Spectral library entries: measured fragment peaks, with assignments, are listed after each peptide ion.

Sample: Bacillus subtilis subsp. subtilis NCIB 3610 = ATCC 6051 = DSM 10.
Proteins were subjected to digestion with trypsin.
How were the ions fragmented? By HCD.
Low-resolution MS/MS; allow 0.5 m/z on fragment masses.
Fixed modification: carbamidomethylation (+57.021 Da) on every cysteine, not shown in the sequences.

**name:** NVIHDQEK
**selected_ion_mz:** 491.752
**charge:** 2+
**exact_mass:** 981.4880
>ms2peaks
• 214.16 60.5% [b2]
• 215.11 6.6%
• 251.12 7.5% [y4-H2O++]
• 253.12 8.3%
• 258.11 8.1% [y2-H2O]
• 276.21 6.5% [y2]
• 327.19 13.1% [b3]
• 328.66 26.7% [y5++]
• 363.15 5.4%
• 366.06 6.3%
• 376.52 4.9%
• 381.04 5.4%
• 385.28 37.1% [y6++]
• 386.12 14.3%
• 387.19 12.7%
• 390.36 18.2%
• 404.16 12.9% [y3]
• 434.76 10.4% [y7++]
• 439.81 38.9%
• 458.22 4.6%
• 464.22 8.8% [b4]
• 474.17 14.4%
• 475.09 8.7%
• 483.26 28.8%
• 494.14 6.3%
• 510.15 10.3%
• 519.18 36.5% [y4]
• 520.32 6.6% [y4 isotope]
• 579.22 5.3% [b5]
• 623.17 11.0%
• 638.16 6.6% [y5-H2O]
• 656.18 80.8% [y5]
• 657.26 23.3% [y5 isotope]
• 666.22 4.3%
• 751.34 5.0% [y6-H2O]
• 769.25 100.0% [y6]
• 770.28 35.0% [y6 isotope]
• 779.27 6.3%
• 836.19 5.4%
• 878.30 8.2%
Conf.: 99%